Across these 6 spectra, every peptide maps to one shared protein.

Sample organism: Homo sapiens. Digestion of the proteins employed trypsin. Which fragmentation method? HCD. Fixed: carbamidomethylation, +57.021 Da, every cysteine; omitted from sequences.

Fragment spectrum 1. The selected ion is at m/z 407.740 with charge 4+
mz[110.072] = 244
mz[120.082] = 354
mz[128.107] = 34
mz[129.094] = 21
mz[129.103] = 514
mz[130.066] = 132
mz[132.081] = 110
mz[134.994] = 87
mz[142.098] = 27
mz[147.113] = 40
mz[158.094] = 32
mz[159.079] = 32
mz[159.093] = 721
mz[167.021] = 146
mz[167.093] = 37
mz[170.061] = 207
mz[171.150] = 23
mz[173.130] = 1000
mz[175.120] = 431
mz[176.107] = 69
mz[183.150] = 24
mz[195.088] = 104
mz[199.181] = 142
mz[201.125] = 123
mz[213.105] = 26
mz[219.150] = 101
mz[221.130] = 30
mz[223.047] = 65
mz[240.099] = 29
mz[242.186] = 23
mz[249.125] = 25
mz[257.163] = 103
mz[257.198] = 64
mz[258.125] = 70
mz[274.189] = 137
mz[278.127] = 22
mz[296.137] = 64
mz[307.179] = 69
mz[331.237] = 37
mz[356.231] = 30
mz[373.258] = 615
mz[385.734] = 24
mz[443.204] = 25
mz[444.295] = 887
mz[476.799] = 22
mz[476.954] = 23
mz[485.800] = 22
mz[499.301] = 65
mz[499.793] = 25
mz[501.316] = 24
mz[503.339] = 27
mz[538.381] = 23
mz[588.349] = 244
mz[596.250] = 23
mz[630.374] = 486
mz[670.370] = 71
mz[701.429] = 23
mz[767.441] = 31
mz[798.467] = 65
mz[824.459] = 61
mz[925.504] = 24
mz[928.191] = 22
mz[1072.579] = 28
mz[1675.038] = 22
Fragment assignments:
175.120 y1
274.189 y2
373.258 y3
444.295 y4
630.374 y5
767.441 y6
824.459 y7
925.504 y8
1072.579 y9
201.125 b2
499.793 b9^2
158.094 y1-NH3
257.163 y2-NH3
356.231 y3-NH3
307.179 y5-NH3^2
173.130 a2
159.079 int. TG
167.093 int. GH-CO
195.088 int. GH
221.130 int. FT-CO
242.186 int. LK
249.125 int. FT
257.198 int. KK
258.125 int. WA
278.127 int. TGH-H2O
296.137 int. TGH
443.204 int. FTGH
503.339 int. KKVF
110.072 immonium H
120.082 immonium F
159.093 immonium W
Interpretation: SLKKVFTGHWAVVR
How sure: probable

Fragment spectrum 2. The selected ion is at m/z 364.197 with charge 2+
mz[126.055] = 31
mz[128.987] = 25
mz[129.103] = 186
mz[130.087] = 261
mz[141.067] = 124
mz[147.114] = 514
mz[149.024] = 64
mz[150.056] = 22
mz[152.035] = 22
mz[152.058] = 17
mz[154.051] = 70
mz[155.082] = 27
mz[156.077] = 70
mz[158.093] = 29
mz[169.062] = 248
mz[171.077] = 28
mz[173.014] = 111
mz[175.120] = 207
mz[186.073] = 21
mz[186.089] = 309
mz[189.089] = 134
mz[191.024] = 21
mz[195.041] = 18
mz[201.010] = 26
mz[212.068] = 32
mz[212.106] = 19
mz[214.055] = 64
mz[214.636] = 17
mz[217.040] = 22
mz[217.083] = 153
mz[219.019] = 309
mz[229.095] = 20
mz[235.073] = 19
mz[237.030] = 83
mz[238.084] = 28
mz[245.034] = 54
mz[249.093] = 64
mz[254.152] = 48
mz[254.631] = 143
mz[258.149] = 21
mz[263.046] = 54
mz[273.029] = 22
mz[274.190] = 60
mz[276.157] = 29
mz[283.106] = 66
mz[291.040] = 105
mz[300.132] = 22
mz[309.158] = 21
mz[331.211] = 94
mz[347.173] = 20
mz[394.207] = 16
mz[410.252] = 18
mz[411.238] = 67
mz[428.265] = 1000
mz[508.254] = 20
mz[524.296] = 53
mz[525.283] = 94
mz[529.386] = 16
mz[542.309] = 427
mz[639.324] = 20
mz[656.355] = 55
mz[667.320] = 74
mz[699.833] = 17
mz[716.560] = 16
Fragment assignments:
175.120 y1
274.190 y2
331.211 y3
428.265 y4
214.636 y4^2
542.309 y5
656.355 y6
186.089 b2
300.132 b3
410.252 y4-H2O
411.238 y4-NH3
525.283 y5-NH3
639.324 y6-NH3
169.062 b2-NH3
283.106 b3-NH3
158.093 a2
155.082 int. PG
212.106 int. NP
229.095 int. NN
254.152 int. PGV
Interpretation: ANNPGVR
How sure: secure

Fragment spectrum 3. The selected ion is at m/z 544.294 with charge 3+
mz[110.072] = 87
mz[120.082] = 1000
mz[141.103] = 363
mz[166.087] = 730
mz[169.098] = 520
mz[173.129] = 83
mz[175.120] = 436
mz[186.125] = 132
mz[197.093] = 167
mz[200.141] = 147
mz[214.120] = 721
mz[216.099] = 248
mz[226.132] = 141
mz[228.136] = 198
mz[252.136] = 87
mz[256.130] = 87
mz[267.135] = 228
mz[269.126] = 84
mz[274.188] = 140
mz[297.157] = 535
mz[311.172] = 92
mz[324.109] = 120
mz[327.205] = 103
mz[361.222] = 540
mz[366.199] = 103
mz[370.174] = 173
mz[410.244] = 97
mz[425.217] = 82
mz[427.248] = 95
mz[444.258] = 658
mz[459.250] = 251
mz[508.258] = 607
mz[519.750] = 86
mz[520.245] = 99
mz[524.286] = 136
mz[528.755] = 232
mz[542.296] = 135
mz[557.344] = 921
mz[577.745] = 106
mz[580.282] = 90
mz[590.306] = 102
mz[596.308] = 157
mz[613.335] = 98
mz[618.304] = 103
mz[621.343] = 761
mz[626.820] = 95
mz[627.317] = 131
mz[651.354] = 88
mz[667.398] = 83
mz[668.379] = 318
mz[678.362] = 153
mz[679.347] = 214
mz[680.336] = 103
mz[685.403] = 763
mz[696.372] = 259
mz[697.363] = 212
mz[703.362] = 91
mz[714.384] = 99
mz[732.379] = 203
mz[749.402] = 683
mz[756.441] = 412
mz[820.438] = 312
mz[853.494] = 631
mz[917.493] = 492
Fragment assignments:
175.120 y1
274.188 y2
361.222 y3
508.258 y4
621.343 y5
311.172 y5^2
749.402 y6
820.438 y7
917.493 y8
459.250 y8^2
214.120 b2
327.205 b3
542.296 b5
613.335 b6
714.384 b7
444.258 y4-CH4SO
557.344 y5-CH4SO
685.403 y6-CH4SO
732.379 y6-NH3
366.199 y6-H2O^2
756.441 y7-CH4SO
853.494 y8-CH4SO
427.248 y8-CH4SO^2
197.093 b2-NH3
524.286 b5-H2O
596.308 b6-NH3
696.372 b7-H2O
697.363 b7-NH3
186.125 a2
297.157 int. PAQ
410.244 int. PAQL
Interpretation: VNINTATPAQLM(ox)SVR
How sure: secure

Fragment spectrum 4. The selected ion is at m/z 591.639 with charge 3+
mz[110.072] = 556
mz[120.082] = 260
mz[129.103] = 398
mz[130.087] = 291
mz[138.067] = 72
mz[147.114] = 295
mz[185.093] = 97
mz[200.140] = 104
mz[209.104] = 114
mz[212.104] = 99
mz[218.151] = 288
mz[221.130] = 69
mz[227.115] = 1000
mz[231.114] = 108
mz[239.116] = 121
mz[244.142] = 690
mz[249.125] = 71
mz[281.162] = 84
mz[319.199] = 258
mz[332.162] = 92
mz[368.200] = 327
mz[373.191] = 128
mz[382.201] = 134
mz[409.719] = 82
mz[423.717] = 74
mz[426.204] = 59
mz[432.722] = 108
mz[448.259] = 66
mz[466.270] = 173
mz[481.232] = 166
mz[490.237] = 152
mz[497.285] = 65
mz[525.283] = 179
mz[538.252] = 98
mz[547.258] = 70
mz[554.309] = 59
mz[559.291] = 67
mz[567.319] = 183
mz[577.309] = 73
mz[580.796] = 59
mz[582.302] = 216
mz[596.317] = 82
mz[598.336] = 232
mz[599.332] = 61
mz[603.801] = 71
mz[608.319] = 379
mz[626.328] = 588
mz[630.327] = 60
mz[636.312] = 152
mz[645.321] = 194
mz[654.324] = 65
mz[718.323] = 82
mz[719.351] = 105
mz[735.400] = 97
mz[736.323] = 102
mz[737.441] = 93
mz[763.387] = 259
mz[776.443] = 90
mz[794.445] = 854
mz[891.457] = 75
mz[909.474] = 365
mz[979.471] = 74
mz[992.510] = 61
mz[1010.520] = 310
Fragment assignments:
147.114 y1
218.151 y2
319.199 y3
466.270 y4
567.319 y5
794.445 y8
909.474 y9
1010.520 y10
244.142 b2
525.283 b5
626.328 b6
763.387 b7
382.201 b7^2
432.722 b8^2
979.471 b9
490.237 b9^2
547.258 b11^2
603.801 b12^2
654.324 b13^2
129.103 y1-H2O
130.087 y1-NH3
200.140 y2-H2O
448.259 y4-H2O
776.443 y8-H2O
891.457 y9-H2O
992.510 y10-H2O
227.115 b2-NH3
608.319 b6-H2O
373.191 b7-H2O^2
423.717 b8-H2O^2
481.232 b9-H2O^2
538.252 b11-H2O^2
645.321 b13-H2O^2
719.351 b14-NH3^2
497.285 a5
598.336 a6
185.093 int. PS
221.130 int. TF-CO
231.114 int. TF-H2O
239.116 int. TH
249.125 int. TF
110.072 immonium H
120.082 immonium F
Interpretation: SRPPSTHTN(deam)GGLTFTAK
How sure: secure

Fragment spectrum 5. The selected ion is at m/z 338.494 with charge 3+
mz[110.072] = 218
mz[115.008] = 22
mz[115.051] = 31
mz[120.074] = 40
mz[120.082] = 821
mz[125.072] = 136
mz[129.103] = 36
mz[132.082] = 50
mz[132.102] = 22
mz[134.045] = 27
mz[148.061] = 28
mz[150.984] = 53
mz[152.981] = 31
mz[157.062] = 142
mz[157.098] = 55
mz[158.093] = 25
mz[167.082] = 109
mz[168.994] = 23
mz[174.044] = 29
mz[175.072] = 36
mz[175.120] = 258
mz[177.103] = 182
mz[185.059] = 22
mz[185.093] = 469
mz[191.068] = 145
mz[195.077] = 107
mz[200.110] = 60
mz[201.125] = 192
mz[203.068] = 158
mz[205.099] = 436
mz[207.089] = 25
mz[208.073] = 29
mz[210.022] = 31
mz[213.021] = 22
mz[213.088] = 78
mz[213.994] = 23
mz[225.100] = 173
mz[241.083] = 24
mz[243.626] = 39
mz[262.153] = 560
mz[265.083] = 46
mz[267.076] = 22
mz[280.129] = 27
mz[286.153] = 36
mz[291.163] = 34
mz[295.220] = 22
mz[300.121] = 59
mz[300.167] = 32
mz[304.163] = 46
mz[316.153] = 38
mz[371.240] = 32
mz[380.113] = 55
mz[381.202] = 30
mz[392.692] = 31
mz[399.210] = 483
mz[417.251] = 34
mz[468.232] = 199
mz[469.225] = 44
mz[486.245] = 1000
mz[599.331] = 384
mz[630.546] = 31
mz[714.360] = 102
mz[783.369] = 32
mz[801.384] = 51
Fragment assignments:
175.120 y1
262.153 y2
399.210 y3
200.110 y3^2
486.245 y4
243.626 y4^2
599.331 y5
300.167 y5^2
714.360 y6
801.384 y7
213.088 b2
300.121 b3
158.093 y1-NH3
381.202 y3-H2O
468.232 y4-H2O
291.163 y5-H2O^2
195.077 b2-H2O
185.093 a2
175.072 int. SD-CO
201.125 int. LS
203.068 int. SD
207.089 int. SH-H2O
225.100 int. SH
316.153 int. SDL
110.072 immonium H
Interpretation: DPSDLSHSR
How sure: secure

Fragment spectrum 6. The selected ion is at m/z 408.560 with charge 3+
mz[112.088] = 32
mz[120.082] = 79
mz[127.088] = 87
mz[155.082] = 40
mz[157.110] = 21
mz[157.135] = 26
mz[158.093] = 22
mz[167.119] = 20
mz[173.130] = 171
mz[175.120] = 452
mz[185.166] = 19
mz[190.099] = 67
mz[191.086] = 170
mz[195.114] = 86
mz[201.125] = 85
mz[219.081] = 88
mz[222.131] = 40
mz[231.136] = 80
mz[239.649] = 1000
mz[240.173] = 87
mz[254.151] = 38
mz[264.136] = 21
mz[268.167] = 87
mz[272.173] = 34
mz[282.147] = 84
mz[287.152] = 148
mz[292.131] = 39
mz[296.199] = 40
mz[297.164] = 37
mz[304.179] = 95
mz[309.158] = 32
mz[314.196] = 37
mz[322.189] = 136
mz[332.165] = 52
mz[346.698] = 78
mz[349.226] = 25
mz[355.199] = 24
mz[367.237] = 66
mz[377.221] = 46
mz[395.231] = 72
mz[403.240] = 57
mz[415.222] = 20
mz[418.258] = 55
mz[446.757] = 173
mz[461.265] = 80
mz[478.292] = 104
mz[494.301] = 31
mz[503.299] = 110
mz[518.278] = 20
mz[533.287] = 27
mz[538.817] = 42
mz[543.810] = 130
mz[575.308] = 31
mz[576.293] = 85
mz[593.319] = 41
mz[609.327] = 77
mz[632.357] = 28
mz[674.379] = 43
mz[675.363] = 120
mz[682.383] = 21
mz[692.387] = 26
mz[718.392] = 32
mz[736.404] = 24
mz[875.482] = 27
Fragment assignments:
175.120 y1
478.292 y3
239.649 y3^2
593.319 y4
297.164 y4^2
692.387 y5
346.698 y5^2
403.240 y6^2
446.757 y7^2
503.299 y8^2
538.817 y9^2
219.081 b2
332.165 b3
157.110 y1-H2O
158.093 y1-NH3
314.196 y2-NH3
461.265 y3-NH3
231.136 y3-NH3^2
575.308 y4-H2O
576.293 y4-NH3
674.379 y5-H2O
675.363 y5-NH3
875.482 y7-NH3
155.082 b2-CH4SO
268.167 b3-CH4SO
355.199 b4-CH4SO
682.383 b7-CH4SO
191.086 a2
173.130 int. LS-CO
201.125 int. LS
304.179 int. FR
415.222 int. SIVD
518.278 int. VDFR
112.088 immonium R-NH3
120.082 immonium F
Interpretation: M(ox)ALSIVDFRR
How sure: secure

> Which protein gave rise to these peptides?
Endonuclease/exonuclease/phosphatase family domain-containing protein 1 (EEPD1, Q7L9B9).

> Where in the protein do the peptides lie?
DPSDLSHSR (14-22), VNINTATPAQLMSVR (137-151), MALSIVDFRR (157-166), SRPPSTHTNGGLTFTAK (200-216), ANNPGVR (276-282), SLKKVFTGHWAVVR (497-510).

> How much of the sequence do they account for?
They account for 72 of the protein's 569 residues (13%).